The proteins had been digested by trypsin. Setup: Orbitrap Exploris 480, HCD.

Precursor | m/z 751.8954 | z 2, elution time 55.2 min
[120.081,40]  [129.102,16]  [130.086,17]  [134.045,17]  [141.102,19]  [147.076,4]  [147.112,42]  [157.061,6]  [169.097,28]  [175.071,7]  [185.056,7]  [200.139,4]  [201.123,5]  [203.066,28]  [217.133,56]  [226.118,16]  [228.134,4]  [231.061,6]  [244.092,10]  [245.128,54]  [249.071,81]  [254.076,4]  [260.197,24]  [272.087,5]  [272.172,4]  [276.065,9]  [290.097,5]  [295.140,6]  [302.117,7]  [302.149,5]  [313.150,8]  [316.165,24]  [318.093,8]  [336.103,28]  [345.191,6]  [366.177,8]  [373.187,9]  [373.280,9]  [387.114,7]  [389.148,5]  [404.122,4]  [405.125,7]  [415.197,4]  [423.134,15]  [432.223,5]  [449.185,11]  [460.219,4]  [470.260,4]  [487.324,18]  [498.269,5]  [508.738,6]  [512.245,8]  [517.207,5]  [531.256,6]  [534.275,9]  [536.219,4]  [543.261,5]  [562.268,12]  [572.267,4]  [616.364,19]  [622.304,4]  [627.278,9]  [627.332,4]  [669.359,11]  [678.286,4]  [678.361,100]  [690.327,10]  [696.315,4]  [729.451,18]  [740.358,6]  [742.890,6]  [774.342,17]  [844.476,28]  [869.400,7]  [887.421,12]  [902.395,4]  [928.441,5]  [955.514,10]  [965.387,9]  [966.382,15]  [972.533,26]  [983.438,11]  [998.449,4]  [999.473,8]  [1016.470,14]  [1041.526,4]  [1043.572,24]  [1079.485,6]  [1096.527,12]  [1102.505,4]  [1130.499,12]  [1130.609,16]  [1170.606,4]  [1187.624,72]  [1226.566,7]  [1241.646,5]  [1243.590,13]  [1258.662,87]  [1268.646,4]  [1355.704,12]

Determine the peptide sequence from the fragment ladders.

With a charge of 2+, the precursor at m/z 751.8954 amounts to 1501.776 Da as a neutral molecule.

y-ion ladder, read starting at the C-terminus, from H2O plus a proton (19.018):
y1 147.112: +128.094 = K
y2 260.197: +113.085 = L/I
y3 373.280: +113.083 = L/I
y4 487.324: +114.044 = N
y5 616.364: +129.040 = E
y6 729.451: +113.087 = L/I
y7 844.476: +115.025 = D
y8 972.533: +128.057 = Q
y9 1043.572: +71.039 = A
y10 1130.609: +87.037 = S
y11 1187.624: +57.015 = G
y12 1258.662: +71.038 = A
y13 1355.704: +97.042 = P
From the last y ion to the intact peptide (MH+): 147.08 = F

Here is the b series, read from the N-terminus and starting from a proton (1.007):
b2 245.128: +244.121 = a gap, perhaps F + P, or L/I + M
b3 316.165: +71.037 = A
b4 373.187: +57.022 = G
b5 460.219: +87.032 = S
b6 531.256: +71.037 = A
b8 774.342: +243.086 = a gap, perhaps D + Q, or E + N, or G + W
b9 887.421: +113.079 = L/I
b10 1016.470: +129.049 = E
b11 1130.499: +114.029 = N
b12 1243.590: +113.091 = L/I
Beyond the last b ion, up to the whole peptide (MH+, less water): 241.18 = a gap, perhaps K + L/I

matched_peptide = FPAGSAQDIENLIK; calculated_mass = 1501.778 Da. The masses do not tell L from I, so that choice is not read from the ladders.

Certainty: 0.99
What each peak is: 678.361 y13++; 1258.662 y12; 1187.624 y11; 217.133 a2; 245.128 b2; 147.112 y1; 120.081 imm(F); 844.476 y7; 169.097 int PA; 972.533 y8; 1043.572 y9; 260.197 y2; 316.165 b3; 141.102 int PA-CO; 616.364 y5; 487.324 y4; 729.451 y6; 774.342 b8; 130.086 y1-NH3; 129.102 y1-H2O; 1130.609 y10; 226.118 int PAG; 1016.470 b10; 1243.590 b12; 1130.499 b11; 887.421 b9; 1355.704 y13; 669.359 y13-H2O++; 955.514 y8-NH3; 244.092 int QD; 373.280 y3; 373.187 b4; 313.150 int PAGS; 512.245 int PAGSAQ; 1226.566 b12-NH3; 531.256 b6; 345.191 a4; 742.890 prec-H2O++; 432.223 a5; 1241.646 y12-NH3; 1170.606 y11-NH3; 200.139 int NL-CO; 470.260 int IENL; 228.134 int NL; 460.219 b5; 998.449 b10-H2O